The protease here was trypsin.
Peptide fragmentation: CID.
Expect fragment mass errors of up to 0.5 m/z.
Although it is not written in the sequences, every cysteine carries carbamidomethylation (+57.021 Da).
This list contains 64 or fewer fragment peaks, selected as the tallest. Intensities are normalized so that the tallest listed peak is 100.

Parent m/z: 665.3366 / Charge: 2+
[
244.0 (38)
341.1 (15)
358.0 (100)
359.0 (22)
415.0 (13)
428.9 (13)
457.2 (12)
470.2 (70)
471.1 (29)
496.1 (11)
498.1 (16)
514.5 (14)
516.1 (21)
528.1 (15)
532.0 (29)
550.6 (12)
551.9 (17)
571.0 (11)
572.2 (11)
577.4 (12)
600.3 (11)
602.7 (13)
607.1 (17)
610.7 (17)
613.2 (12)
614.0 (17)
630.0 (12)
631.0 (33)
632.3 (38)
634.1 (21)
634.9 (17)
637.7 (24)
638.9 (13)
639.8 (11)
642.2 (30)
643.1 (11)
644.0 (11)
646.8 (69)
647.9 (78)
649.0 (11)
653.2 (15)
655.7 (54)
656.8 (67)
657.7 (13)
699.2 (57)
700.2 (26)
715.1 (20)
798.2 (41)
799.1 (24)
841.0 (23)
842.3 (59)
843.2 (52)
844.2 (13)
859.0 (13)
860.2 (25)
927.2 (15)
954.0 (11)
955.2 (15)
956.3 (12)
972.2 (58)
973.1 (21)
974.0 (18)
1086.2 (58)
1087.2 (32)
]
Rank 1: SDSLEVGNAVNPK (almost certain)
Modified residues: none | Formula: C55H92N16O22 | Precursor error: +1.1 ppm | Explained intensity: 38% | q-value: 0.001 | Neutral mass: 1328.659 Da
Annotation:
244.0 → y2
358.0 → y3
359.0 → y3 M+1
457.2 → y4
528.1 → y5
532.0 → b5
631.0 → b6
642.2 → y6
643.1 → y6 M+1
699.2 → y7
700.2 → y7 M+1
798.2 → y8
799.1 → y8 M+1
927.2 → y9
955.2 → b10-NH3
972.2 → b10
973.1 → b10 M+1
1086.2 → b11
1087.2 → b11 M+1